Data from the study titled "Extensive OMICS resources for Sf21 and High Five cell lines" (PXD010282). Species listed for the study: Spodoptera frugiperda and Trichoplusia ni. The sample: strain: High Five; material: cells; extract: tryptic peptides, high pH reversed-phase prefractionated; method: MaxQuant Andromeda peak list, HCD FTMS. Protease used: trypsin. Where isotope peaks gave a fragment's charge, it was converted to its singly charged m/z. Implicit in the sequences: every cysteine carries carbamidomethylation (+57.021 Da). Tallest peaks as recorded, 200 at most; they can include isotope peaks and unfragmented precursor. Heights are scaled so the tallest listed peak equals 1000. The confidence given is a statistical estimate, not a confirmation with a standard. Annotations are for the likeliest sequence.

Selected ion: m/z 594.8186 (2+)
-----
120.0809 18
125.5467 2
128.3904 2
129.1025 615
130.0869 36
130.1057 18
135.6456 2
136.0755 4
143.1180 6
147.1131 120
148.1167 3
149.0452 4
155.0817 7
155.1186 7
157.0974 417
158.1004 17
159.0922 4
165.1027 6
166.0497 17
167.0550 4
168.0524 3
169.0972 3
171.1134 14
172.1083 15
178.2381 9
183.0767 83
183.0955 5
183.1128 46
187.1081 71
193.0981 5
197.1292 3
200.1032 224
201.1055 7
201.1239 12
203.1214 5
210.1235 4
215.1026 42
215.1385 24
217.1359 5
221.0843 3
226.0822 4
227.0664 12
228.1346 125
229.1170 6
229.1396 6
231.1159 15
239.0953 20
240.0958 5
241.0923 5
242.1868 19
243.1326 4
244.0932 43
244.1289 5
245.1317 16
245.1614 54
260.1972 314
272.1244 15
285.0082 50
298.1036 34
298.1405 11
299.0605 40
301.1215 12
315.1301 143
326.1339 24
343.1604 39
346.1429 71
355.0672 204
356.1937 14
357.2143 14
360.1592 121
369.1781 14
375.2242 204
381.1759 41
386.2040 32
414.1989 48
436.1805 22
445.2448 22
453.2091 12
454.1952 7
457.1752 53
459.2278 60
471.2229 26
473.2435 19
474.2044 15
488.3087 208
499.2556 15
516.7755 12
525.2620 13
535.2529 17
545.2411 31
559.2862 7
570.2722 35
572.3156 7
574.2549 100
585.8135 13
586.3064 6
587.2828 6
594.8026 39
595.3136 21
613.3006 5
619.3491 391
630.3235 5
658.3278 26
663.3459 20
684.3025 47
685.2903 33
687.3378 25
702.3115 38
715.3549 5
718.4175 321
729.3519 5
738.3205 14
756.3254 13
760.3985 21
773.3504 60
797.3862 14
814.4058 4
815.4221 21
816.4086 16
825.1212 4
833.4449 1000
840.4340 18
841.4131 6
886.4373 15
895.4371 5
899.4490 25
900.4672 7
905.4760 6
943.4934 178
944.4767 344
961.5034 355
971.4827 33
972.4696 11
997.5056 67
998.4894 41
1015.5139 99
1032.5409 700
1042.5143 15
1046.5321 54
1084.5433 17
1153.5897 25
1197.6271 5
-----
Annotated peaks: y1+ 147.1131; y2+ 260.1972; y3+ 375.2242; y4+ 488.3087; y5+ 619.3491; y6+ 718.4175; y7+ 833.4449; y8+ 961.5034; y9+ 1032.5409; y9++ 516.7755; b2+ 157.0974; b3+ 228.1346; b4+ 356.1937; b5+ 471.2229; y1-NH3+ 130.0869; y2-H2O+ 242.1868; y3-H2O+ 357.2143; y8-H2O+ 943.4934; y8-NH3+ 944.4767; y9-NH3+ 1015.5139; b3-H2O+ 210.1235; b5-H2O+ 453.2091; b5-NH3+ 454.1952; b7-NH3+ 684.3025; b8-NH3+ 797.3862; a2+ 129.1025; prec-H2O++ 585.8135; prec-NH3++ 586.3064; internal-VA-CO 143.1180; internal-VA 171.1134; internal-AQ-CO 172.1083; internal-DV-CO 187.1081; internal-AQ 200.1032; internal-LD-CO 201.1239; internal-VM-CO 203.1214; internal-DV 215.1026; internal-ML-CO 217.1359; internal-LD 229.1170; internal-VM 231.1159; internal-QD 244.0932; internal-ML 245.1317; internal-AQD 315.1301; internal-QDV 343.1604; internal-DVM 346.1429; internal-MLD 360.1592; internal-VAQD 414.1989; internal-DVML 459.2278; internal-MLDI 473.2435; internal-QDVM 474.2044; a2+ iso1 130.1057; y1+ iso1 148.1167; b2+ iso1 158.1004; internal-AQ iso1 201.1055; b3+ iso1 229.1396
Matches:
#1 GVAQDVMLDIK, 99%
Modified residues: none | Calculated monoisotopic mass: 1187.6220 Da | Intensity explained: 78% | Bonds covered: 9 of 10 | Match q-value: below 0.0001 | Precursor neutral mass: 1187.623 Da | Residues the ladder does not order: G1-V2